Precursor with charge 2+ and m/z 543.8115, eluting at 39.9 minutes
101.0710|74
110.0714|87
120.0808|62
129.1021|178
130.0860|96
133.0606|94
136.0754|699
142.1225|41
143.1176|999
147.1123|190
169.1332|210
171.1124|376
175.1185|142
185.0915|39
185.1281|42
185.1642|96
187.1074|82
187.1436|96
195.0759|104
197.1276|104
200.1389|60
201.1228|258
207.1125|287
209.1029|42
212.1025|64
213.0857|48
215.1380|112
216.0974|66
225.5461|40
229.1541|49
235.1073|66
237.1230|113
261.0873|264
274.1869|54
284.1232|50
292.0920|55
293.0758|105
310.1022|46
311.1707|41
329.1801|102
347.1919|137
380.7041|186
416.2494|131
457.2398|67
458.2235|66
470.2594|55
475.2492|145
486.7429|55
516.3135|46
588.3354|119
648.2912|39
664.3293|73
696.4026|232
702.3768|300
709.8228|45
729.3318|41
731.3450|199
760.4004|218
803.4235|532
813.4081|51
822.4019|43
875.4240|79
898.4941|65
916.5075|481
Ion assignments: 147.1123 y1 | 347.1919 y3 | 475.2492 y4 | 588.3354 y5 | 702.3768 y6 | 803.4235 y7 | 916.5075 y8 | 171.1124 b2 | 129.1021 y1-H2O | 130.0860 y1-NH3 | 329.1801 y3-H2O | 457.2398 y4-H2O | 458.2235 y4-NH3 | 898.4941 y8-H2O | 143.1176 a2 | 187.1436 int LT-CO | 197.1276 int LT-H2O | 215.1380 int LT | 216.0974 int TN | 101.0710 Q immonium
Peptide: AVLTNIQAEK 99%
Mods: none | Molecular formula: C47H83N13O16 | Monoisotopic mass: 1085.6081 Da | Mass error: +0.3 ppm | Matched intensity: 47% | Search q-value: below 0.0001 | Observed mass: 1085.608 Da | Residues the ladder does not order: A1-V2, A8-E9

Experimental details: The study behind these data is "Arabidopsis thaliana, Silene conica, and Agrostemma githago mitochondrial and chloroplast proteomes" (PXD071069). The study asks how loss of mitochondrial tRNA and ribosomal protein genes has reshaped the mitochondrial translation machinery, by comparing proteomes of purified mitochondria, purified chloroplasts and total leaf tissue across flowering plants with different mitochondrial gene content. Two biological replicates were taken per species and sample type. This subset holds the Arabidopsis thaliana purified chloroplast replicates. The sample: organism: Arabidopsis thaliana; strain: Col-0; material: purified chloroplasts from rosette leaves; time: about 9 weeks after sowing; medium: potting mix, short day (10 h light); extract: PreOmics iST lysis, S-trap tryptic digest. Peptides were generated by digestion with trypsin. The spectra come from Q Exactive HF, and fragmentation was by HCD.